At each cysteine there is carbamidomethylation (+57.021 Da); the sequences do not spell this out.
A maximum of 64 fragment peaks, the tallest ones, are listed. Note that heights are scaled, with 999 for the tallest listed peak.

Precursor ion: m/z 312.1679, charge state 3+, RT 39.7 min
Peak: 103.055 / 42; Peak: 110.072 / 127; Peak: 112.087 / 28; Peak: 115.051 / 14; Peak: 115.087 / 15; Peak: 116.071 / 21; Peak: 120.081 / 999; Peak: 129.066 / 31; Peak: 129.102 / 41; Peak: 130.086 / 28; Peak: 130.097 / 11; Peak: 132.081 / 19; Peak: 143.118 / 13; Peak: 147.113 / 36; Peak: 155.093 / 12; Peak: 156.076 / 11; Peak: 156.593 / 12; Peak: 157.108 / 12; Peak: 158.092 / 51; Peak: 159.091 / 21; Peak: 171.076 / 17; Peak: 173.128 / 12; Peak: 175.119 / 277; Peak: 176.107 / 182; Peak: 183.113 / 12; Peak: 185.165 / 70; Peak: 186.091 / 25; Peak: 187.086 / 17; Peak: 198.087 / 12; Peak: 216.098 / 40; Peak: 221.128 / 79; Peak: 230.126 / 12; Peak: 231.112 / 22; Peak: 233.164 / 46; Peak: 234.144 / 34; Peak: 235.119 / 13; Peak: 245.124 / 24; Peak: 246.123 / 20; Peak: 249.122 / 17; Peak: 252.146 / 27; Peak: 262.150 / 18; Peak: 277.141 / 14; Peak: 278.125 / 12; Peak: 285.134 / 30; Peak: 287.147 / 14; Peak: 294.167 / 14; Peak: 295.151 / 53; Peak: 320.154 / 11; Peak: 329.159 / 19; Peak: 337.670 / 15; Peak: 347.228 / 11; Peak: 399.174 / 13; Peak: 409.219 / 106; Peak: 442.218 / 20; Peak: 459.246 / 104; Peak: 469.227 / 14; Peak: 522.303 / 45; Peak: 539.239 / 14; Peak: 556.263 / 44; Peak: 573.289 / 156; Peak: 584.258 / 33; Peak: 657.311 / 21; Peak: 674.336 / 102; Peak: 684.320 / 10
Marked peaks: 110.072 imm H | 112.087 imm R-NH3 | 120.081 imm F | 156.593 y2 2+ | 157.108 y1-H2O | 158.092 y1-NH3 | 175.119 y1 | 198.087 internal-TN-H2O | 216.098 internal-TN | 221.128 internal-FT-CO | 230.126 y3 2+ | 231.112 internal-FT-H2O | 233.164 a2 | 249.122 internal-FT | 285.134 internal-FH | 287.147 y4 2+ | 294.167 y2-H2O | 295.151 y2-NH3 | 329.159 y5-NH3 2+ | 337.670 y5 2+ | 399.174 internal-NFH | 442.218 y3-NH3 | 459.246 y3 | 556.263 y4-NH3 | 573.289 y4 | 657.311 y5-NH3 | 674.336 y5
Top hit: LFTNFHR (99%)
Modified residues: none; Molecular formula: C44H63N13O10; Mass error: -0.2 ppm; Share of listed intensity explained: 69%; Cleavages seen: 5 of 6; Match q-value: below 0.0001; Organism: Mus musculus; Order not fixed by the main ion series: L1-F2

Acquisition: The sample material stems from Mus musculus. Conditions of this sample: strain: C57BL/6J; material: hippocampus; time: 7 days after status epilepticus induction. Digestion was done with trypsin. Recorded on Q Exactive.